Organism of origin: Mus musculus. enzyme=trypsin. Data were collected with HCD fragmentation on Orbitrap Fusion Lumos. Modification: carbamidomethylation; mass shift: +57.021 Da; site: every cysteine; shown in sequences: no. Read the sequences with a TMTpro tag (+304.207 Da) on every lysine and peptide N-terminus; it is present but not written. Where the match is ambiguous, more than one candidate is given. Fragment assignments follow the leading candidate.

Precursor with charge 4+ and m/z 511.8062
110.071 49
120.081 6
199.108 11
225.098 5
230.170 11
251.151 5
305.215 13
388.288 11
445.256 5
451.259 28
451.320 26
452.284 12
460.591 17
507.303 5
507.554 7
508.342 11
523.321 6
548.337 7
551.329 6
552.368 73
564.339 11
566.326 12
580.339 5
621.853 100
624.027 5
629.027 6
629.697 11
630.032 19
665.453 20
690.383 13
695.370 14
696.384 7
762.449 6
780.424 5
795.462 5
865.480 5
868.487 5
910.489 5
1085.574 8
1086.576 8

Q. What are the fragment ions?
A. 110.071 [immonium H]; 120.081 [immonium F]; 251.151 [int. HL]; 305.215 [whole tag]; 451.320 [y1]; 452.284 [b1]; 460.591 [b7^3]; 507.303 [precursor-18^4]; 507.554 [precursor-17^4]; 523.321 [b2]; 548.337 [int. DK]; 552.368 [y2]; 564.339 [b5^2]; 580.339 [b3]; 621.853 [b6^2]; 665.453 [y3]; 690.383 [b7^2]; 695.370 [b4]

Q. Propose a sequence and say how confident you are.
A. FAGDKDHLTK
ID confidence: 99%
Other candidates: none

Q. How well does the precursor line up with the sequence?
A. m/z calculated: 511.8056. Resulting error: +1.1 ppm.

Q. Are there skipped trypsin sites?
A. 1 missed, following K5.

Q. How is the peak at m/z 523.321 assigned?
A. The ion b2 accounts for m/z 523.321: the first 2 residues (FA), charge 1+.

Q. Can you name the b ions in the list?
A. b1, b2, b3, b4, b5, b6 and b7.